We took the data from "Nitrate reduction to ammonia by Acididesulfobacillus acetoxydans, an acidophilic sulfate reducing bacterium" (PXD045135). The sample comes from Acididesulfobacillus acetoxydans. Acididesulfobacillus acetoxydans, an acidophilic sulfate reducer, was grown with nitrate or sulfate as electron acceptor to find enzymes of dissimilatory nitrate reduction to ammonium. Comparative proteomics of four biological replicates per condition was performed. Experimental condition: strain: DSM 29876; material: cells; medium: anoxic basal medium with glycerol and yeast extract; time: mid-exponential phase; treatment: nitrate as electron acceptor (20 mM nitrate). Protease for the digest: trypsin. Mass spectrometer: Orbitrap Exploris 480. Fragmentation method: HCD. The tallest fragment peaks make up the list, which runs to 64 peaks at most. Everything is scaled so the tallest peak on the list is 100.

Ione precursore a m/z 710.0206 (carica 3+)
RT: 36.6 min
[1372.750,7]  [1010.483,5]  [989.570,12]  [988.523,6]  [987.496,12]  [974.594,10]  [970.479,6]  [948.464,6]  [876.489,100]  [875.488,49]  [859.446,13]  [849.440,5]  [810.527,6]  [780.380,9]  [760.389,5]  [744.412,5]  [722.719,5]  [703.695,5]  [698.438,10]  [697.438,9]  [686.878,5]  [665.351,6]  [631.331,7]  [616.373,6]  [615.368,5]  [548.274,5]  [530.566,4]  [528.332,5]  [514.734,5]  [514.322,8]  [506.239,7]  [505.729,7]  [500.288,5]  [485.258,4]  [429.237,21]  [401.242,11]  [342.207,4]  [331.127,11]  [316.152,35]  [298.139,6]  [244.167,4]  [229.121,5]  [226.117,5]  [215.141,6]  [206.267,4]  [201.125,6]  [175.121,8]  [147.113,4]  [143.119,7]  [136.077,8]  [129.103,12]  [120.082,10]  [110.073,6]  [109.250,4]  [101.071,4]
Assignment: M(+15.99)RFTLDM(+15.99)TLQDIMAANPK
Probability: 0.99
Mods: oxidation on M1 and oxidation on M7; Calculated monoisotopic mass: 2127.0163 Da; Mass error: +11.1 ppm; Explained intensity: 25%; Bonds covered: 11 of 17; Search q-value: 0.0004; Taxon: Acididesulfobacillus acetoxydans
Labelled peaks: 429.237 [y4+], 859.446 [y8+], 129.103 [y1-H2O+], 987.496 [y9+], 120.082 [imm. F], 780.380 [b6+], 505.729 [b8-H2O++], 631.331 [y6+], 970.479 [y9-NH3+], 665.351 [b5+], 500.288 [y5+], 744.412 [y7+], 514.734 [b8++], 244.167 [y2+], 485.258 [y9-H2O++], 101.071 [imm. Q], 147.113 [y1+]